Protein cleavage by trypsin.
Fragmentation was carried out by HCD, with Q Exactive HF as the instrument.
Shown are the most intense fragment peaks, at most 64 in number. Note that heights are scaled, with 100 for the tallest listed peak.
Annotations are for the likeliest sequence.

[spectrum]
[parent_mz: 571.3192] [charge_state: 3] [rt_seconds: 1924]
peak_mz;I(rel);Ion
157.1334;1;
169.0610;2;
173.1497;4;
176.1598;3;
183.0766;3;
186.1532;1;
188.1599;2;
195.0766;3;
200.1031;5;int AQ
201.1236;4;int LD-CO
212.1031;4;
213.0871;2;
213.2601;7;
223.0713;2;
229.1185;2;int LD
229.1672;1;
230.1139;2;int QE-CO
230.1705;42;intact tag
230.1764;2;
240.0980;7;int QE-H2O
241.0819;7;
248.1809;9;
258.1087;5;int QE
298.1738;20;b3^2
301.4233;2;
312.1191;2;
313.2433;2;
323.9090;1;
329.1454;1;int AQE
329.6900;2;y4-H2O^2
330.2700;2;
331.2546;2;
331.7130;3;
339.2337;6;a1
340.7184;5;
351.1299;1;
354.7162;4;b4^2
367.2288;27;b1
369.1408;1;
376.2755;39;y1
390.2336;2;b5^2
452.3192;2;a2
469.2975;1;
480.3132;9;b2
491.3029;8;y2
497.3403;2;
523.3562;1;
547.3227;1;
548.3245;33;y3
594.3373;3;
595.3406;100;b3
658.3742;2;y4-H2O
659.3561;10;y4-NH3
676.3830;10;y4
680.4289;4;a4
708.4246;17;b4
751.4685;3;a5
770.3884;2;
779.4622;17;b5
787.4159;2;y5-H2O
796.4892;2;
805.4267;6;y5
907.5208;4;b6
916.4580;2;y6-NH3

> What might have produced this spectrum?
- (tmt)-HLDIAQEQGDK(tmt) (near certain)

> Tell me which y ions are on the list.
y1, y2, y3, y4 and y5.

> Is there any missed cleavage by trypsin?
Zero missed sites.

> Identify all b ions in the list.
b1, b2, b3, b4, b5 and b6.

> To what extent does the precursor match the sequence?
Error in ppm: +3.0 (calculated m/z 571.3175).